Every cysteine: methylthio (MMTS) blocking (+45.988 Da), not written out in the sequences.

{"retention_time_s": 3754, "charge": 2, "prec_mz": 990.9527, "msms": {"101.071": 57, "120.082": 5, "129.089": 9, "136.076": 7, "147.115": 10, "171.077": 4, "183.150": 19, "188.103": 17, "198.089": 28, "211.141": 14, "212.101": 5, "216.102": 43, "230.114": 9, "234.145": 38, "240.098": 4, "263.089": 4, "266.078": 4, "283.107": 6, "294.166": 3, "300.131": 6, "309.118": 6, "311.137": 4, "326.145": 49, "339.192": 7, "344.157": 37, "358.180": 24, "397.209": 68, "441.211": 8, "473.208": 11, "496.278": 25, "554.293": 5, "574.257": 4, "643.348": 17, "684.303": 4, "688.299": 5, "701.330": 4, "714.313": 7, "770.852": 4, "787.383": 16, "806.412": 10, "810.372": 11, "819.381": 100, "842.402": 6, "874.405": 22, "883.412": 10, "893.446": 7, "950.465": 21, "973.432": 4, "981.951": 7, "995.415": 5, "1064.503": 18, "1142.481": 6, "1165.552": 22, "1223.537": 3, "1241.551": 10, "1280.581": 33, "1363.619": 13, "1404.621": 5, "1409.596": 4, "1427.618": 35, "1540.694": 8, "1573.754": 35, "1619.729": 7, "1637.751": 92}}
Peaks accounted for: [(147.115, "y1"), (234.145, "y2"), (397.209, "y3"), (496.278, "y4"), (643.348, "y5"), (806.412, "y6"), (893.446, "y7"), (950.465, "y8"), (1064.503, "y9"), (1165.552, "y10"), (1280.581, "y11"), (1427.618, "y12"), (714.313, "y12^2+"), (1540.694, "y13"), (770.852, "y13^2+"), (1637.751, "y14"), (819.381, "y14^2+"), (883.412, "y15^2+"), (344.157, "b3"), (441.211, "b4"), (554.293, "b5"), (701.330, "b6"), (1363.619, "y12-CH4SO"), (1409.596, "y12-H2O"), (1573.754, "y14-CH4SO"), (787.383, "y14-CH4SO^2+"), (810.372, "y14-H2O^2+"), (874.405, "y15-H2O^2+"), (198.089, "b2-H2O"), (326.145, "b3-H2O"), (684.303, "b6-NH3"), (188.103, "a2"), (981.951, "precursor-H2O^2+"), (230.114, "internal TQ"), (358.180, "internal PIM(ox)"), (473.208, "internal PIM(ox)N(deam)"), (574.257, "internal PIM(ox)N(deam)T"), (688.299, "internal PIM(ox)N(deam)TN"), (101.071, "immonium Q"), (120.082, "immonium F"), (136.076, "immonium Y")]
Possible identities:
1. NTQPIM(ox)N(deam)TNGSYFVYSK (99%)
Formula: C87H129N21O30S | Mass error: -1.3 ppm | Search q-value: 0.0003 | Neutral mass: 1979.891 Da

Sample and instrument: The proteins had been digested by trypsin. Spectra from LTQ Orbitrap Elite.